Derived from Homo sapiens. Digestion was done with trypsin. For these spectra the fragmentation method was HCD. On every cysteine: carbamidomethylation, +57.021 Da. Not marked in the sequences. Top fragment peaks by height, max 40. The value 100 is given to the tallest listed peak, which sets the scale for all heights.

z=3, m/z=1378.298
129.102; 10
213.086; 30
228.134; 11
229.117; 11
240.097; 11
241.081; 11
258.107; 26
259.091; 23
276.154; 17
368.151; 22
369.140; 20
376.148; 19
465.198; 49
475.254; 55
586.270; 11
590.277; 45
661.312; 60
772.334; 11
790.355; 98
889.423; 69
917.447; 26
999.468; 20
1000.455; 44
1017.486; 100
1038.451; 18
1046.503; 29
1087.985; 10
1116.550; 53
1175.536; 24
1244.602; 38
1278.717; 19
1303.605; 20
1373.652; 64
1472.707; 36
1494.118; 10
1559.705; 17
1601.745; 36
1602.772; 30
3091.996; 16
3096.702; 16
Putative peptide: TKSTEEQLEEQQQQEEEVEEVEVEQVQVEADAQEK isolated at M+1
Est. probability: 0.55
Competing matches: TKSTEEQLEEQQQQ[+0.9840]EEEVEEVEVEQVQVEADAQEK 0.30
The 1 Da shift has two readings: isotope or deamidation.
Source protein: BTB/POZ domain-containing protein KCTD17 (KCTD17, Q8N5Z5); Precursor neutral mass: 4131.872 Da (M+1 peak)
Fragment assignments (best match):
y9+: 1017.49
y7+: 790.36
y8+: 889.42
y12+: 1373.65
y6+: 661.31
y4+: 475.25
y10+: 1116.55
y5+: 590.28
y9-NH3+: 1000.46
y11+: 1244.60
y13+: 1472.71
y14+: 1601.75
b9+: 1046.50
internal EQ: 258.11
b8+: 917.45
b10+: 1175.54
internal EE: 259.09
b11+: 1303.61
y9-H2O+: 999.47
y2+: 276.15
b13+: 1559.71
internal QV: 228.13
internal EQ-H2O: 240.10
internal EE-H2O: 241.08
internal EV: 229.12
y7-H2O+: 772.33
y1-H2O+: 129.10